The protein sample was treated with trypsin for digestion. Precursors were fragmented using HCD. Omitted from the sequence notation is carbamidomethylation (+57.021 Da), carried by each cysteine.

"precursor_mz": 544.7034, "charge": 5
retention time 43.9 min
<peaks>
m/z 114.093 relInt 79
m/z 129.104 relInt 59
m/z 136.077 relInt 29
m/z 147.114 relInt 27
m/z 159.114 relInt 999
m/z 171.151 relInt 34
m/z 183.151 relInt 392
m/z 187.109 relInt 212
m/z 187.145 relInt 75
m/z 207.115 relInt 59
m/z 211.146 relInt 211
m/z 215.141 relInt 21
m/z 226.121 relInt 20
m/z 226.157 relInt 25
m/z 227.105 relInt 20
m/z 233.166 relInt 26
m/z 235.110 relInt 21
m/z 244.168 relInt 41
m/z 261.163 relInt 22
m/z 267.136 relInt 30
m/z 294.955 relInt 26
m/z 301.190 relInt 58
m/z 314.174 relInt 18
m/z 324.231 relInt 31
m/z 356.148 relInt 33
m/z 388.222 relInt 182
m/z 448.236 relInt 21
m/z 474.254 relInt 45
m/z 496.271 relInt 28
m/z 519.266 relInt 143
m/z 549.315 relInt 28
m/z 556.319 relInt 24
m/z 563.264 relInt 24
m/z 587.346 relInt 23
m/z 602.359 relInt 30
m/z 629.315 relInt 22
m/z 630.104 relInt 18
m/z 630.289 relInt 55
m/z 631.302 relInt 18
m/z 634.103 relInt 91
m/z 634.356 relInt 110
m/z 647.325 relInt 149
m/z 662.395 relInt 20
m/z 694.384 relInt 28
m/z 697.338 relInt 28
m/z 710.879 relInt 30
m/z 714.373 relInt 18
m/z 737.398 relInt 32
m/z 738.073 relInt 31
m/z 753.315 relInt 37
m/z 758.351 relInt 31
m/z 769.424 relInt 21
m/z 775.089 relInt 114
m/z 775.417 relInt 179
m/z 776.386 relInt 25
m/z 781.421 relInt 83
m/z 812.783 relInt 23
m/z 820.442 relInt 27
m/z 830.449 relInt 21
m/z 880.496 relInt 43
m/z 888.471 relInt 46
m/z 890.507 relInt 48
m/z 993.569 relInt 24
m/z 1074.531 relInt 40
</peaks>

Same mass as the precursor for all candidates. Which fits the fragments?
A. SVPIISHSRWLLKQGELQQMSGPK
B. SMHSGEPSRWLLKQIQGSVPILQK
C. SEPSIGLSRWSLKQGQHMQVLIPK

(A)
Compare the matched b and y ions: 12 for A, 1 for B and 2 for C.

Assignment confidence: 99%
Annotation: 129.10: y1-18, 147.11: y1, 159.11: a2, 183.15: internal PI-28, 187.11: b2, 211.15: internal PI, 226.16: y2-18, 244.17: y2, 301.19: y3, 324.23: internal PII, 388.22: y4, 519.27: y5, 629.32: y6-18, 647.33: y6, 737.40: y19(3+), 758.35: y7-17, 775.09: y20(3+), 775.42: y20(3+) isotope, 812.78: y21(3+), 888.47: y8, 1074.53: y10